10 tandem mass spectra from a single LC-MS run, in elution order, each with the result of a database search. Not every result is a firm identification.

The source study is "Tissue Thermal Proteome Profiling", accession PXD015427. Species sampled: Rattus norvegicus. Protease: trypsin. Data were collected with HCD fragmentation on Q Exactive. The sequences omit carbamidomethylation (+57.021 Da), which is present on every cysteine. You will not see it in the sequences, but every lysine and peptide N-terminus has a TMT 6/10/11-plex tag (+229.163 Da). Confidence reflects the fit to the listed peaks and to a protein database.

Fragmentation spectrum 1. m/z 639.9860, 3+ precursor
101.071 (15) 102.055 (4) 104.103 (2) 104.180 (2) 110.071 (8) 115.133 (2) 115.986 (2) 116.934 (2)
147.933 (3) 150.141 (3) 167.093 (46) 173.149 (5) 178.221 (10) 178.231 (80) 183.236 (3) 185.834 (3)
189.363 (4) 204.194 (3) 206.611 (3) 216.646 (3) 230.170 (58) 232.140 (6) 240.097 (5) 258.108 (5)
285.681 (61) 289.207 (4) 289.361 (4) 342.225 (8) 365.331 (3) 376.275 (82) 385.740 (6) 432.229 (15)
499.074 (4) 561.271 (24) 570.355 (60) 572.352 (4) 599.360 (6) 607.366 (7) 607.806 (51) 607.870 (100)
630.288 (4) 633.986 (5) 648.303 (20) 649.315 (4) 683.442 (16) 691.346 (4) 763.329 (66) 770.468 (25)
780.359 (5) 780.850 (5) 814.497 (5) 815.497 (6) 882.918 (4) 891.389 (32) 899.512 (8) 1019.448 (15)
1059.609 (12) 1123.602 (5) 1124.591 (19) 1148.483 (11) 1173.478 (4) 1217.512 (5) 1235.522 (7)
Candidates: unassigned

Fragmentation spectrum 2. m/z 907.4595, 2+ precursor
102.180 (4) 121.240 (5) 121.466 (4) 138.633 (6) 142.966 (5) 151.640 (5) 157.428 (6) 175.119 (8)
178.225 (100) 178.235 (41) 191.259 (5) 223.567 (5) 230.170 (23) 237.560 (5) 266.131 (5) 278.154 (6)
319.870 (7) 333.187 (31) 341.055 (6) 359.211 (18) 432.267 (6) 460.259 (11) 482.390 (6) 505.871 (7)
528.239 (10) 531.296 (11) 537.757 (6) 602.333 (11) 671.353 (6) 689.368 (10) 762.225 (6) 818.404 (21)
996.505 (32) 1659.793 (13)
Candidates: {"ETAASEPAPSVPDSAR": "99%"}
Precursor error: -0.7 ppm
Bond coverage: 8 of 15
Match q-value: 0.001
Protein: IQ motif containing E (Iqce, A0ABK0M2F5)
Explained peaks: 175.119 = y1 | 230.170 = tag ion | 333.187 = y3 | 359.211 = b1 | 432.267 = a2 | 460.259 = b2 | 528.239 = y5-NH3 | 531.296 = b3 | 602.333 = b4 | 671.353 = b5-H2O | 689.368 = b5 | 818.404 = b6 | 996.505 = y10

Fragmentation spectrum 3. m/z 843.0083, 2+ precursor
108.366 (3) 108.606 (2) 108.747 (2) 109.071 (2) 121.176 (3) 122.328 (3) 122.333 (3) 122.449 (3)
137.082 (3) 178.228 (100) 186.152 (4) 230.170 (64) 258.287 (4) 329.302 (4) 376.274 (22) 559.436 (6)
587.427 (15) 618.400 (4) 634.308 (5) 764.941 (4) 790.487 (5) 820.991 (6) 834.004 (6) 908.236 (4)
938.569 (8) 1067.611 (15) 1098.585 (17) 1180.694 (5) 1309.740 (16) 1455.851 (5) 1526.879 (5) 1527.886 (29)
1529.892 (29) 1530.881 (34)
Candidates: {"KYSTEELK": "30%", "none of these": "70%"}
Explained peaks: 230.170 = tag ion | 376.274 = y1 | 559.436 = a1 | 587.427 = b1 | 618.400 = y3 | 834.004 = precursor-H2O^2+ | 938.569 = b4 | 1067.611 = b5 | 1098.585 = y7 | 1309.740 = b7

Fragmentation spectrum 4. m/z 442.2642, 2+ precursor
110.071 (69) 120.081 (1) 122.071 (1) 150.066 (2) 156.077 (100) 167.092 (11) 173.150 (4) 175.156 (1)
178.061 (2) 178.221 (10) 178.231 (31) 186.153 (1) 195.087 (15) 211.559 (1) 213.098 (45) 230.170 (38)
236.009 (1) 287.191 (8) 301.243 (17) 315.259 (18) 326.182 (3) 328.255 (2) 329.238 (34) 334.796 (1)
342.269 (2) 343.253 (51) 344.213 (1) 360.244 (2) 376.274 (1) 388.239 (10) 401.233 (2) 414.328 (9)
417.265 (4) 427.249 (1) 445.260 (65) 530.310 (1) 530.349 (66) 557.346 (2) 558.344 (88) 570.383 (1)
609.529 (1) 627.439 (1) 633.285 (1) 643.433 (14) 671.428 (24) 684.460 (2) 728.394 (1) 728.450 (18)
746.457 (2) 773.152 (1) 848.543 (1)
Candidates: {"GTGLLGH": "80%", "none of these": "20%"}
Explained peaks: 110.071 = immonium H | 156.077 = y1 | 195.087 = y2-H2O | 213.098 = y2 | 230.170 = tag ion | 287.191 = b1 | 326.182 = y3 | 360.244 = a2 | 388.239 = b2 | 417.265 = a3 | 427.249 = b3-H2O | 445.260 = b3 | 530.349 = a4 | 558.344 = b4 | 643.433 = a5 | 671.428 = b5 | 728.450 = b6

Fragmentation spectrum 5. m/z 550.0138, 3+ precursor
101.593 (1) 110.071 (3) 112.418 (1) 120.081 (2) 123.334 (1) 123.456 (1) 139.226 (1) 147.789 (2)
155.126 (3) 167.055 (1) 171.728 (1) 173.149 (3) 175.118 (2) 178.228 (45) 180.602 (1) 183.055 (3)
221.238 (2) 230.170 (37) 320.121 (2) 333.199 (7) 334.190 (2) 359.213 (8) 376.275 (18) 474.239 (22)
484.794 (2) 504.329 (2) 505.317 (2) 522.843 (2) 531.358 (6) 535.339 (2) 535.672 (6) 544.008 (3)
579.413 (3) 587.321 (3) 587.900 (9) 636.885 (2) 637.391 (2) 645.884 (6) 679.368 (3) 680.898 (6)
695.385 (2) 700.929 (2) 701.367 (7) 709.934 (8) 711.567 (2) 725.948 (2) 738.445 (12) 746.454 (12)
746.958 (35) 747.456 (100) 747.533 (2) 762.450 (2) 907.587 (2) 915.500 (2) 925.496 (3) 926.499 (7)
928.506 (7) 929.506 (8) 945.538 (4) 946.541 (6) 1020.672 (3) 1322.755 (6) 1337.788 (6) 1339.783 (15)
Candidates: {"EDINTLKK": "85%", "none of these": "15%"}
Precursor error: +1.2 ppm
Bond coverage: 6 of 7
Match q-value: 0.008
Protein: CCDC54 (Ccdc54, D4A958)
Explained peaks: 230.170 = tag ion | 359.213 = b1 | 376.275 = y1 | 474.239 = b2 | 522.843 = y5-NH3^2+ | 531.358 = y5^2+ | 544.008 = precursor-H2O^3+ | 587.321 = b3 | 587.900 = y6^2+ | 636.885 = b7^2+ | 637.391 = b7^2+ isotope | 701.367 = b4 | 915.500 = b6

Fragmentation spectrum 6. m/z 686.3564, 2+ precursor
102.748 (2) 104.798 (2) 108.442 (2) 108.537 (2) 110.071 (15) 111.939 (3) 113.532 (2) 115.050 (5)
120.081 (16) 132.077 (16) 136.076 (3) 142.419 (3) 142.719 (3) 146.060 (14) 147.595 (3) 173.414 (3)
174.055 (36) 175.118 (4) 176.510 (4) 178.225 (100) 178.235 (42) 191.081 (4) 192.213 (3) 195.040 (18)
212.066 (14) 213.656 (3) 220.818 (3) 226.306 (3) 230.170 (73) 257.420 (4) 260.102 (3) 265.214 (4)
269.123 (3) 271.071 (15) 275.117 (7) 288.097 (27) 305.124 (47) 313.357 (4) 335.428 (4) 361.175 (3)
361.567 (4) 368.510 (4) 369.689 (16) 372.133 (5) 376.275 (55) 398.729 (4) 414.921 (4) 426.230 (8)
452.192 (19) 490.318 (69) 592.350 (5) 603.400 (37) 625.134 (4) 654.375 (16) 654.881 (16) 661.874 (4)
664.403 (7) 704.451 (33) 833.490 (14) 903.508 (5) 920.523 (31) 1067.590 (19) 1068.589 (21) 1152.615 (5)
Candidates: unknown

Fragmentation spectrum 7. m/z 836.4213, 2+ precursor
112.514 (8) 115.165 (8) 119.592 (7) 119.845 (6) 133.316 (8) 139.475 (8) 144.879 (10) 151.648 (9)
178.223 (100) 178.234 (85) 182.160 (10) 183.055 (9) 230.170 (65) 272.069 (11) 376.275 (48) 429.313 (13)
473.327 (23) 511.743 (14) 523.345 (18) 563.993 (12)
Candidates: unidentified

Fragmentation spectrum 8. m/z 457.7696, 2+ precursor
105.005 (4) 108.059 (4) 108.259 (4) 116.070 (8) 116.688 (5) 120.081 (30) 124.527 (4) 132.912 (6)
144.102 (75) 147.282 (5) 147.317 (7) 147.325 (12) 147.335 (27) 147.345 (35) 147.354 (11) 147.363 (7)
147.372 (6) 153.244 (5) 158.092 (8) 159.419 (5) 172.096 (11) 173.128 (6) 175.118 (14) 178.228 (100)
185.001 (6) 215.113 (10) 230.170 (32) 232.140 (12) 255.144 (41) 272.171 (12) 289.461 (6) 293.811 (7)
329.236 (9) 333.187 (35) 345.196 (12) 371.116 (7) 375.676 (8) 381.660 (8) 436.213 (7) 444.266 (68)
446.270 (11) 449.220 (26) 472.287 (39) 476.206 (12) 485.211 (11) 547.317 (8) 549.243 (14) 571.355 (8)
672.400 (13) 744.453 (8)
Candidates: none found

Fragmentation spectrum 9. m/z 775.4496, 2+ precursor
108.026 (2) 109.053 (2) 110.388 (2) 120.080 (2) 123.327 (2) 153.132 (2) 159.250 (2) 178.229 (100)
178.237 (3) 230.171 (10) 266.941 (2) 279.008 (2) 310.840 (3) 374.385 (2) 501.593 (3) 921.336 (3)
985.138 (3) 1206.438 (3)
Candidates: no confident match

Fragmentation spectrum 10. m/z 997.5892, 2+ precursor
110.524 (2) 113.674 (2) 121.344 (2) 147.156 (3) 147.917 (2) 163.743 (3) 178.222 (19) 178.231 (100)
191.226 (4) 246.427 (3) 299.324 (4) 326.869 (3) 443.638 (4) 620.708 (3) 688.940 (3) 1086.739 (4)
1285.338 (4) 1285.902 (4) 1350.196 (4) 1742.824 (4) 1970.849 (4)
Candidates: none found